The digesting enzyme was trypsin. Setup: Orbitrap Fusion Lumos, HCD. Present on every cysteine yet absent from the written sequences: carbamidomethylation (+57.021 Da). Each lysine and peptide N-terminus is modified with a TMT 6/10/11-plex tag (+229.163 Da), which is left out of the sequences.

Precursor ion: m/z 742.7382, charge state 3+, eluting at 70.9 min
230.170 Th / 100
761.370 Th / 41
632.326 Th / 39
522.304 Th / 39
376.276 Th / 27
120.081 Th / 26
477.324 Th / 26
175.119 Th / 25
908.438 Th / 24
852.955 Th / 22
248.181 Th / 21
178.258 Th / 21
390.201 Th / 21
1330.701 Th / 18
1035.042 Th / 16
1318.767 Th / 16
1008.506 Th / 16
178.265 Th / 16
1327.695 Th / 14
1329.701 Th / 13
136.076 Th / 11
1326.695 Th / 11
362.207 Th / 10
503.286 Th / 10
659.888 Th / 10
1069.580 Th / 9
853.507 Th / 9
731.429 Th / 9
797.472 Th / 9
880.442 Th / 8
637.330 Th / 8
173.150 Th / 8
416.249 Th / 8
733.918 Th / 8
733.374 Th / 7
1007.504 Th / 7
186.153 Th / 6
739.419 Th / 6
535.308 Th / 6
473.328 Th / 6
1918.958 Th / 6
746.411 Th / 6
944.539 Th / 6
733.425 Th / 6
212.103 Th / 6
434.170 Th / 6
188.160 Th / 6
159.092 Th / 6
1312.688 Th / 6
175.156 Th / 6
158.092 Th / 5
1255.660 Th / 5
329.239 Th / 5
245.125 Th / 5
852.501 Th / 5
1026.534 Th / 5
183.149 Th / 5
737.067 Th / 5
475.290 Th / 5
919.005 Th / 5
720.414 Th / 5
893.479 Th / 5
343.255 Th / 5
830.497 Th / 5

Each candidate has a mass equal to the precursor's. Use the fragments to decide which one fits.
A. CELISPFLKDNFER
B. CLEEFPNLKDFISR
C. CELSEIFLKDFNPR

Answer: B
The counts of b and y ions that match are 5 for A, 13 for B and 6 for C.

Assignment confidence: 0.99
Annotated peaks:
120.081  imm. F
158.092  y1-NH3
175.119  y1
230.170  cleaved tag
245.125  y2-NH3
362.207  a1
390.201  b1
475.290  a2
503.286  b2
522.304  y4
632.326  b3
637.330  y5
659.888  y9++
733.374  a4
733.425  y10++
737.067  prec-NH3+++
761.370  b4
797.472  internal PNLKD
852.955  b10++
880.442  a5
908.438  b5
919.005  y13++
944.539  internal PNLKDF
1318.767  y9